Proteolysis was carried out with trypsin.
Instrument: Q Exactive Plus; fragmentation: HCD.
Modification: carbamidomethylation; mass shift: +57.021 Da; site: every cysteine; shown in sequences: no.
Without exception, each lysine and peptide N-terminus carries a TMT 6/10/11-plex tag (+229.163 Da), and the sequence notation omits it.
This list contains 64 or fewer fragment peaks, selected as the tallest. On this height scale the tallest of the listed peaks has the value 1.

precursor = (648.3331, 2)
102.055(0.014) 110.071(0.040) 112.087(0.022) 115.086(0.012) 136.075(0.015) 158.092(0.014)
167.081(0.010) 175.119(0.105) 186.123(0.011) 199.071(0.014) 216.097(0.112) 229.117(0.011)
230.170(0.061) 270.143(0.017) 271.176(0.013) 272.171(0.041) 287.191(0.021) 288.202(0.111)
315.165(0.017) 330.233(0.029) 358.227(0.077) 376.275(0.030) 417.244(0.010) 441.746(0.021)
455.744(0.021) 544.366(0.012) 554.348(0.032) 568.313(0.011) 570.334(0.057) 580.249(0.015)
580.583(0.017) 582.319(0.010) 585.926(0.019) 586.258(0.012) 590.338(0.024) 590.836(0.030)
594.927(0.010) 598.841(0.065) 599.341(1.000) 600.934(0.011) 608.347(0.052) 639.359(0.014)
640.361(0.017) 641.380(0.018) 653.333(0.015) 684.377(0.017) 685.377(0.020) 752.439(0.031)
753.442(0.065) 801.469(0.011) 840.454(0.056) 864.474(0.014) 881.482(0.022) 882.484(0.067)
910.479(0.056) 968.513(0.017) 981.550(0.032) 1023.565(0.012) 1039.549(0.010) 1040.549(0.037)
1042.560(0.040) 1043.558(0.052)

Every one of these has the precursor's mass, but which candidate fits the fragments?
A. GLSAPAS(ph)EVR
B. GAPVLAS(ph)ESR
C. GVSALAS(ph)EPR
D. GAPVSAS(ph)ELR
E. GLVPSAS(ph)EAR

D, sequence GAPVSAS(ph)ELR.

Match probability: 0.95
Competing matches: GAPVS(ph)ASELR (0.05)
Interpreted peaks, taking the likeliest candidate:
175.119	y1
288.202	y2
417.244	y3
287.191	b1
358.227	b2
554.348	b4
641.380	b5
158.092	y1-NH3
271.176	y2-NH3
840.454	y8-H3PO4
910.479	b8-H3PO4
1023.565	b9-H3PO4
330.233	a2
599.341	p-H3PO4^2+
102.055	imm(E)
112.087	imm(R-NH3)
230.170	tag ion